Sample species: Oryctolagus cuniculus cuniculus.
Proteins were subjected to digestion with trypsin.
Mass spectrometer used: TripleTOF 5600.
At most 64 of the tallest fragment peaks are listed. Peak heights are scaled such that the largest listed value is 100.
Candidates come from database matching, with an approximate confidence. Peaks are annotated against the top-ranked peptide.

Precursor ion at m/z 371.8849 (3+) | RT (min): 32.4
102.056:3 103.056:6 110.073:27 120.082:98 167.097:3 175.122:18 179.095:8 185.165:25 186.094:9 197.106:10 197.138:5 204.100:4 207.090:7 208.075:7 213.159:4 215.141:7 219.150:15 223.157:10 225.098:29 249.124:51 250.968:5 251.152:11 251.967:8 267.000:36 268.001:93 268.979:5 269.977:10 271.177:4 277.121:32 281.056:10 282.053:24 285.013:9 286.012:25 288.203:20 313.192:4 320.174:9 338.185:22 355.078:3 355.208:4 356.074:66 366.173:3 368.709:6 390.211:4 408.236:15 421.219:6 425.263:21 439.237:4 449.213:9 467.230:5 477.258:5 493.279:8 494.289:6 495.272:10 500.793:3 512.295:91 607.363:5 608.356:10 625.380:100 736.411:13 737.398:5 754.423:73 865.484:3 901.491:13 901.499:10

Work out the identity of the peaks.
175.122: y1 +R
288.203: y2 +L
425.263: y3 +H
512.295: y4 +S
625.380: y5 +I
313.192: y5^2+
754.423: y6 +E
901.491: y7 +F
213.159: b2 +LV
271.177: y2-17
408.236: y3-17
494.289: y4-18
495.272: y4-17
607.363: y5-18
608.356: y5-17
736.411: y6-18
737.398: y6-17
368.709: y6-18^2+
185.165: a2
207.090: int SH-18
223.157: int HL-28
225.098: int SH
249.124: int FE-28
251.152: int HL
277.121: int FE
320.174: int ISH-18
338.185: int ISH
102.056: imm(E)
110.073: imm(H)
120.082: imm(F)

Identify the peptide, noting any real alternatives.
1. LVFEISHLR [confident]

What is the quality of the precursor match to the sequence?
m/z calculated: 371.8854. Resulting error: -1.2 ppm.

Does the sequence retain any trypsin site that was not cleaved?
None present.

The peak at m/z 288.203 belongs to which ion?
The ion y2 gives the peak at m/z 288.203; it corresponds to the last 2 residues (LR), charge 1+.

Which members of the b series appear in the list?
b2.